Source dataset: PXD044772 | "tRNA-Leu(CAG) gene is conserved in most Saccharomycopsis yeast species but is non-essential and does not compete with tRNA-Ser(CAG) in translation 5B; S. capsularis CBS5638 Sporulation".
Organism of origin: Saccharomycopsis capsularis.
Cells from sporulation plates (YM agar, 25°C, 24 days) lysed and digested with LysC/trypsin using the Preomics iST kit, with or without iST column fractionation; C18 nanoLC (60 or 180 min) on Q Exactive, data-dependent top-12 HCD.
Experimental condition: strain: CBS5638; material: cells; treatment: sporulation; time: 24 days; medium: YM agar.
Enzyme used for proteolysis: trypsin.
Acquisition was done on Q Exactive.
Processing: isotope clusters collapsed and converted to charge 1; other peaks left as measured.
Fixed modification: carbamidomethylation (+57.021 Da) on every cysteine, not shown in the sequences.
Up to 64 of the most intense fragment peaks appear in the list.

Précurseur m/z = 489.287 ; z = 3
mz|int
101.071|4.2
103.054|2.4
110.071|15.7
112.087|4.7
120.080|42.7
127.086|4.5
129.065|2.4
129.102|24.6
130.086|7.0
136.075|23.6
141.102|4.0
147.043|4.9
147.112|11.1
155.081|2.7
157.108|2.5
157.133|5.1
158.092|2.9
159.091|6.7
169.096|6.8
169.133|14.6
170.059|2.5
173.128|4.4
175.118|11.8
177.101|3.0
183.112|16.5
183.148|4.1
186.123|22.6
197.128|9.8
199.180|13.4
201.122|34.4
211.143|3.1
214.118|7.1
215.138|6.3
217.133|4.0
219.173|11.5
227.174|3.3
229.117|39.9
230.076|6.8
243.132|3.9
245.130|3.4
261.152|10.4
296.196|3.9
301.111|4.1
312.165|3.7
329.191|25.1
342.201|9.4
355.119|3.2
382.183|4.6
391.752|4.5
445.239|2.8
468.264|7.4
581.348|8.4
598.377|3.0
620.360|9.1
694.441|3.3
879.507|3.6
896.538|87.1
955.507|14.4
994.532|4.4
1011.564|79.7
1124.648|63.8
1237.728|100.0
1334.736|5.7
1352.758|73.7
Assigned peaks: 175.118 (y_1), 329.191 (y_3), 598.377 (y_5), 391.752 (y_7++), 896.538 (y_8), 1011.564 (y_9), 1124.648 (y_10), 1237.728 (y_11), 1352.758 (y_12), 229.117 (b_2), 342.201 (b_3), 157.108 (y_1-H2O), 158.092 (y_1-NH3), 312.165 (y_3-NH3), 468.264 (y_4-NH3), 581.348 (y_5-NH3), 879.507 (y_8-NH3), 994.532 (y_9-NH3), 1334.736 (y_12-H2O), 201.122 (a_2), 127.086 (internal PG-CO), 155.081 (internal PG), 199.180 (internal LI-CO), 227.174 (internal LI), 230.076 (internal DN), 301.111 (internal DNA), 112.087 (R-NH3 immonium)
Top candidate: IDLIDNALLRPGR 99%
PTMs: none
Molecular formula: C64H112N20O19
Theoretical neutral mass: 1464.8413 Da
Backbone bonds with an ion: 9 of 12
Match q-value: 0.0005
Protein: Vesicular-fusion protein SEC18 (DASC09_009530, A0AAV5QHJ7)
Location: 408-420
Order not shown by the fragments: A7-L8, L9-R10, P11-G12